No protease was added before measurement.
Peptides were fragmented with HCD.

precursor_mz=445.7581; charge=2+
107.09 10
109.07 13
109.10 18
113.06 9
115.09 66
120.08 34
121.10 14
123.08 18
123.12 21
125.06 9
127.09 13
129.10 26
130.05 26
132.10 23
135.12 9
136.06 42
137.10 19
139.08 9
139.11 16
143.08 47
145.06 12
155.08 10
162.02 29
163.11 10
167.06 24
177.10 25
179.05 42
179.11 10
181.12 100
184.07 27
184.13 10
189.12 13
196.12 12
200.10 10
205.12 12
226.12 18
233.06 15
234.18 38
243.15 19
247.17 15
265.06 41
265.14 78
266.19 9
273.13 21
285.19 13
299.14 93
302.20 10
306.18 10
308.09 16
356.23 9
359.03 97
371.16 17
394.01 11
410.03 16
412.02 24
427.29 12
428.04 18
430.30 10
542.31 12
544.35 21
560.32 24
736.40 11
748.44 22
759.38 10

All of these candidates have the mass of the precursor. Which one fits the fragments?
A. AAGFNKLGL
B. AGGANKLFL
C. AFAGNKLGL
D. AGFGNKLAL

AAGFNKLGL, labeled A. Number of matched b and y ions: 7 for A, 2 for B, 4 for C and 1 for D.

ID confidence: firm, 99%
Fragment assignments:
* 132.10 = y1
* 189.12 = y2
* 430.30 = y4
* 544.35 = y5
* 748.44 = y7
* 143.08 = b2
* 200.10 = b3
* 115.09 = a2
* 120.08 = imm(F)